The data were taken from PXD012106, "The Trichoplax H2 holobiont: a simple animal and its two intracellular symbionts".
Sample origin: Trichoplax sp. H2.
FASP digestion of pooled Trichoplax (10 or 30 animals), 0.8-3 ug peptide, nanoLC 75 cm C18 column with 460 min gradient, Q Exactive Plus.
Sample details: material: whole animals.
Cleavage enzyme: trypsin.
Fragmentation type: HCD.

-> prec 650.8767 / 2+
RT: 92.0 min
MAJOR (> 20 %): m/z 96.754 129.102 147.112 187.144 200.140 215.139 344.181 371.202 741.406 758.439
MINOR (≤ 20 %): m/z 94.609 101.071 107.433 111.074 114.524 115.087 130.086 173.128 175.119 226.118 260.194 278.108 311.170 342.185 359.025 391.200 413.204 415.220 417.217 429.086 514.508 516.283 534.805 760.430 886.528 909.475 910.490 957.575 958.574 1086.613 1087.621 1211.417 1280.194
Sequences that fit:
  TLEAKPGLSGSLK - 99%
PTMs: none; Molecular formula: C57H101N15O19; Calculated mass: 1299.7398 Da; Share of listed intensity explained: 74%; Bond coverage: 6 of 12
Assigned peaks: y1+ (147.11) | y2+ (260.19) | y8+ (758.44) | y9+ (886.53) | y10+ (957.58) | y11+ (1086.61) | b2+ (215.14) | b3+ (344.18) | b4+ (415.22) | y1-H2O+ (129.10) | y1-NH3+ (130.09) | y8-NH3+ (741.41) | y11-H2O++ (534.81) | a2+ (187.14) | internal-AK (200.14) | y10+ 13C (958.57) | y11+ 13C (1087.62)